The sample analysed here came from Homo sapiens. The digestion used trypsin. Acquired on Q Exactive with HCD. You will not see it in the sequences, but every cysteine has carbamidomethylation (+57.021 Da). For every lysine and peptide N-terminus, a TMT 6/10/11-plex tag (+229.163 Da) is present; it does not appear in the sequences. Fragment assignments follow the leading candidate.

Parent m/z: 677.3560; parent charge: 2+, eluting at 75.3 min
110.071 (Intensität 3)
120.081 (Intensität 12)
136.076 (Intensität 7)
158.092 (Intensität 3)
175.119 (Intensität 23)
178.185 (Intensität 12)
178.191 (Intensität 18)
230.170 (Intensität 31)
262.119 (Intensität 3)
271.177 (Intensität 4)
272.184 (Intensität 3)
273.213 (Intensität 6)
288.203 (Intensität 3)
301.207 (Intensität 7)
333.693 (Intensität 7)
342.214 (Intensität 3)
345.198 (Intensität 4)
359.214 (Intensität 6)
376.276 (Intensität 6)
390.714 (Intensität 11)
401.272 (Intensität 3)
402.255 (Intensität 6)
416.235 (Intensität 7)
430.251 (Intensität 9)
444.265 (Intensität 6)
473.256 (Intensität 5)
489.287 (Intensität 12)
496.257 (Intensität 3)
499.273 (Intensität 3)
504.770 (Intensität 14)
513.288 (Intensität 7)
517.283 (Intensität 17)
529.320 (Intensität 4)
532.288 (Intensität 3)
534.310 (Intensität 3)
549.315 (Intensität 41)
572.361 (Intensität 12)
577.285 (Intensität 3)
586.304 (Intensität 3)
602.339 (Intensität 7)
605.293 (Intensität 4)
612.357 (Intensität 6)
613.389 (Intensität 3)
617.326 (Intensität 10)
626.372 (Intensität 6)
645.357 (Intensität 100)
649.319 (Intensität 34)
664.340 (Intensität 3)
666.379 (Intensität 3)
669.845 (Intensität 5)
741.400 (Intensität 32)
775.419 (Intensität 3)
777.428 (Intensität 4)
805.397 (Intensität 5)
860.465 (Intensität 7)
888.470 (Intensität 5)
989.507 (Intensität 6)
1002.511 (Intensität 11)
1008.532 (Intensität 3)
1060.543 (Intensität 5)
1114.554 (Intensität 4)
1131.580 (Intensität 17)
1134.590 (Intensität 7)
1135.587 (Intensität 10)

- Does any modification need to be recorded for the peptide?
  Yes, namely oxidation on M3.

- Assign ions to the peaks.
    645.357 parent-CH4SO++
  549.315 y4
  741.400 b5-CH4SO
  230.170 cleaved tag
  175.119 y1
  120.081 Imm-F
  1002.511 b7-CH4SO
  430.251 b2
  860.465 y7-CH4SO
  513.288 b3-CH4SO
  301.207 b1
  989.507 y8-CH4SO
  626.372 b4-CH4SO
  402.255 a2
  273.213 a1
  888.470 b6-CH4SO
  805.397 b5
  271.177 y2-NH3
  777.428 y6
  158.092 y1-NH3
  664.340 y5
  288.203 y2
  577.285 b3
  532.288 y4-NH3

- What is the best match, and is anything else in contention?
  #1 AEM[+15.9949]IDFNIR (99%)

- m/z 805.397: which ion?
  The peak at m/z 805.397 is assigned to b5, which represents the first 5 residues (AEMID), charge 1+.

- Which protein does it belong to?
  Junctional adhesion molecule B (JAM2, P57087), residues 87 to 95.